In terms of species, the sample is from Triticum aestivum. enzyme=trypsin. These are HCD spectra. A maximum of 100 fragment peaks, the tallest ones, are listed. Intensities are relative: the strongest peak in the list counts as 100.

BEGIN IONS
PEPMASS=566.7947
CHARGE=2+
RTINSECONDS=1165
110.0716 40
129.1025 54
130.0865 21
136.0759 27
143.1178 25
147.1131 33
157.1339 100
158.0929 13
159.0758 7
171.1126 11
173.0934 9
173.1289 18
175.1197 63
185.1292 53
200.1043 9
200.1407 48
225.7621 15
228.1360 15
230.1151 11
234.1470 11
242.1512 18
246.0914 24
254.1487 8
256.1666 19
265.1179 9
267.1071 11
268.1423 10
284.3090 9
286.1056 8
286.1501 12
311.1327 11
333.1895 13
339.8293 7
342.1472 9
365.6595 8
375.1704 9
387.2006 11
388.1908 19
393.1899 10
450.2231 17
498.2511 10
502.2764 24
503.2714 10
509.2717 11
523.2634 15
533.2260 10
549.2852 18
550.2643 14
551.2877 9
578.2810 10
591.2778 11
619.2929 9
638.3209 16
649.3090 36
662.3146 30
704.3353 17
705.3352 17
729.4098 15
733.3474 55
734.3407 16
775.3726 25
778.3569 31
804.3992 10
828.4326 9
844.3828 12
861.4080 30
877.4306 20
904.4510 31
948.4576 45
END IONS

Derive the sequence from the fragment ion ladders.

The neutral mass calculated from the precursor m/z 566.7947 and charge 2+ is 1131.575 Da.

y-ion ladder, read starting at the C-terminus, from H2O plus a proton (19.018):
y1 147.1131: +128.0953 = K
y2 234.1470: +87.0339 = S
y4 450.2231: +216.0761 = possibly C + L/I, or D + T, or E + S (order not shown)
y5 578.2810: +128.0579 = Q
y6 649.3090: +71.0280 = A
y7 778.3569: +129.0479 = E
y8 877.4306: +99.0737 = V
y9 948.4576: +71.0270 = A
Delta mass, final y ion to intact peptide (MH+): 184.12 = possibly A + L/I (order not shown)

b series, reading in from the N-terminus, initial value a proton (1.007):
b2 185.1292: +184.1219 = possibly A + L/I (order not shown)
b3 256.1666: +71.0374 = A

From these steps alone: [gap 184.1219]AVEAQ[gap 216.0761]SK.

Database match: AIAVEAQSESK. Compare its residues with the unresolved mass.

AI accounts for the 184.1219 gap (calc. 184.121).
SE accounts for the 216.0761 gap (calc. 216.075).
Calculated mass 1131.577 Da; observed 1131.575 Da.

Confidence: almost certain, 99%
Peak annotations: a2 (157.1339), y1-H2O (129.1025), b2 (185.1292), y9 (948.4576), y6 (649.3090), y1 (147.1131), y7 (778.3569), y1-NH3 (130.0865), y8 (877.4306), b3 (256.1666), y4 (450.2231), y2 (234.1470), y5 (578.2810)